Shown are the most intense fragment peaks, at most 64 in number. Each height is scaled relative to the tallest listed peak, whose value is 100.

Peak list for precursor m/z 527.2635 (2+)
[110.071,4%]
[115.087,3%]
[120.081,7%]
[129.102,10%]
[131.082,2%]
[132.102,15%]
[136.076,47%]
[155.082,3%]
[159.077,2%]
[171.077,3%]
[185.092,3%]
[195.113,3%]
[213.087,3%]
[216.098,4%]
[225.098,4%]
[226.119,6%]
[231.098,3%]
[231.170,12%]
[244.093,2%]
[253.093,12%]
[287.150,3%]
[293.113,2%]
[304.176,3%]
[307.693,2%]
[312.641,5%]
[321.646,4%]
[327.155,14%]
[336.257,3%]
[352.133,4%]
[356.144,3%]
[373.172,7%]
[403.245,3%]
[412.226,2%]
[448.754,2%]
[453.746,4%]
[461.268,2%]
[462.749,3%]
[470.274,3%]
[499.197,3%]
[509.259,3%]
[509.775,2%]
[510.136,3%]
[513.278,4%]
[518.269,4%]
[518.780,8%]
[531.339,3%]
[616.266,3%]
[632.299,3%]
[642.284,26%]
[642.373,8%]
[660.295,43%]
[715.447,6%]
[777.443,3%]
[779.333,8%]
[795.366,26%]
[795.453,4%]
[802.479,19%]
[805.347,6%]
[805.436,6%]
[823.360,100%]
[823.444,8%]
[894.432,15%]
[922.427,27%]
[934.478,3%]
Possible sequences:
  RADESTYVL (fairly high)
Modifications: none
Calculated monoisotopic mass: 1052.5138 Da
Precursor mass error: -1.3 ppm
Intensity explained: 57%
Cleavages seen: 3 of 8
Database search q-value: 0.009
Protein: Interferon-induced helicase C domain-containing protein 1 (IFIH1, Q9BYX4)
Protein positions: 824-832
Protein's organism: Homo sapiens
Observed mass: 1052.512 Da
Residues whose order the peaks leave open: R1-T6
Fragment matches:
y1: 132.102
y2: 231.170
b6: 660.295
b7: 823.360
b8: 922.427
b6-H2O: 642.284
b6-H2O^2: 321.646
b7-H2O: 805.347
a6: 632.299
a7: 795.366
a8: 894.432
imm(Y): 136.076

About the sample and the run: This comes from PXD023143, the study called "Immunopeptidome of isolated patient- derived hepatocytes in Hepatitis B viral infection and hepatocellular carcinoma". Taxon: Homo sapiens. The sample: extract: HLA-I bound peptides (immunoprecipitation). Peptides analyzed as is, no protease digest. The instrument was Orbitrap Fusion Lumos, and the fragmentation method was HCD.